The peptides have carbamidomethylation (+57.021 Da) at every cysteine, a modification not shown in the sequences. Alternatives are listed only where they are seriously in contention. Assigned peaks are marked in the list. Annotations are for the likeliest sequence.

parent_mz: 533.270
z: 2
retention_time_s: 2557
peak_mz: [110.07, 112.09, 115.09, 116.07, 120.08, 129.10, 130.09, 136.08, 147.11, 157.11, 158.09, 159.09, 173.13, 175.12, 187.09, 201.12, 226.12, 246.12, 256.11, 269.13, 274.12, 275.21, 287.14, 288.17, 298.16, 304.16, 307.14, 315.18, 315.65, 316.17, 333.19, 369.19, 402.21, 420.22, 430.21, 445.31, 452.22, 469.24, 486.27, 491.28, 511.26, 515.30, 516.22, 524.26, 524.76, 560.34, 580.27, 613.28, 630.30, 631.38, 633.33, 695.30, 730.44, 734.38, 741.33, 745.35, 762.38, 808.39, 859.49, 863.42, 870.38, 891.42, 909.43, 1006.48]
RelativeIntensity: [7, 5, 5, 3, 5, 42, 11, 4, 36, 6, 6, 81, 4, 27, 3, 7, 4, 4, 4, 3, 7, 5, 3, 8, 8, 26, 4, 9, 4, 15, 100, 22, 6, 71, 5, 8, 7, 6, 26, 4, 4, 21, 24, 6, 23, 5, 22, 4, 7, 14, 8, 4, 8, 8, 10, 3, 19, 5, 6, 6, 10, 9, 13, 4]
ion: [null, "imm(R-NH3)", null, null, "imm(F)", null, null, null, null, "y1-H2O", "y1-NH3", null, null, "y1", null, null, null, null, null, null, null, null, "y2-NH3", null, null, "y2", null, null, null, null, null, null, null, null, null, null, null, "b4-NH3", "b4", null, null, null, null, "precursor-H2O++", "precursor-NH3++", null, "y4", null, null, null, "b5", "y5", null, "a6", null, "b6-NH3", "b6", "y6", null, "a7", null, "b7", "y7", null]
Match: RTIDFEER 0.99
Modified residues: none
Calculated mass: 1064.5251 Da
Explained intensity: 28%
Order not fixed by the main ion series: none
Apparently also in the isolation window: RPM(ox)DPQEVADGLKK [z=3] - y1 147.11, y2 275.21, y4 445.31, b4 516.22, y5 560.34, b5 613.28, y6 631.38, y7 730.44, b6 741.33, y8 859.49, b7 870.38

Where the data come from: Digestion protease: trypsin. Fragmentation by HCD; spectra measured on Orbitrap Exploris 480.